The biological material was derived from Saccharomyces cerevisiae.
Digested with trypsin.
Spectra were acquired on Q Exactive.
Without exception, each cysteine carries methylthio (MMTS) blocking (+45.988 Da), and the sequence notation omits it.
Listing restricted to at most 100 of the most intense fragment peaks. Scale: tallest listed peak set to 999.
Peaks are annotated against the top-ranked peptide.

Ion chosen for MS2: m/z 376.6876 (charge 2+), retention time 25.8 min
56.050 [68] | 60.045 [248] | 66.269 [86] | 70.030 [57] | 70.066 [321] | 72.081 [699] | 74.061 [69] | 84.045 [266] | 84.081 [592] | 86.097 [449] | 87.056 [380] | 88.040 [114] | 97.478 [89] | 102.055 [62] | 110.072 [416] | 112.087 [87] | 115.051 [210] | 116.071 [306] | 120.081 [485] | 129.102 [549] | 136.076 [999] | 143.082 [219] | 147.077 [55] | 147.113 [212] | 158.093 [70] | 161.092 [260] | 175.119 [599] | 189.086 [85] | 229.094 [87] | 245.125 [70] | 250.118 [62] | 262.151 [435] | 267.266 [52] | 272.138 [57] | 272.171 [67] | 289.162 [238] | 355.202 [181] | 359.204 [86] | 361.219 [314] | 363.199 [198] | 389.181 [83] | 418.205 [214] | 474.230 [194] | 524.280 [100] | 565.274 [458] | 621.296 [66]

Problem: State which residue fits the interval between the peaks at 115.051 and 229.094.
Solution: The match is asparagine (N): gap 114.043, residue mass 114.043.

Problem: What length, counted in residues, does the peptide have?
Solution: 7 residues in total.

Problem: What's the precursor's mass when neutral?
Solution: 751.361 Da, calculated as (m/z − 1.00728) × 2.

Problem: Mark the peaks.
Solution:
mz,ion
175.119,y1
262.151,y2
361.219,y3
524.280,y4
115.051,b2
229.094,b3
158.093,y1-NH3
245.125,y2-NH3
621.296,y5-NH3
87.056,a2
60.045,imm. S
72.081,imm. V
112.087,imm. R-NH3
136.076,imm. Y

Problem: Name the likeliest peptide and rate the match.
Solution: GGNYVSR, confident

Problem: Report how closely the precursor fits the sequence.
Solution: m/z (calc) = 376.6879; error = -0.9 ppm.

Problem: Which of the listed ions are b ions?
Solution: b2 and b3.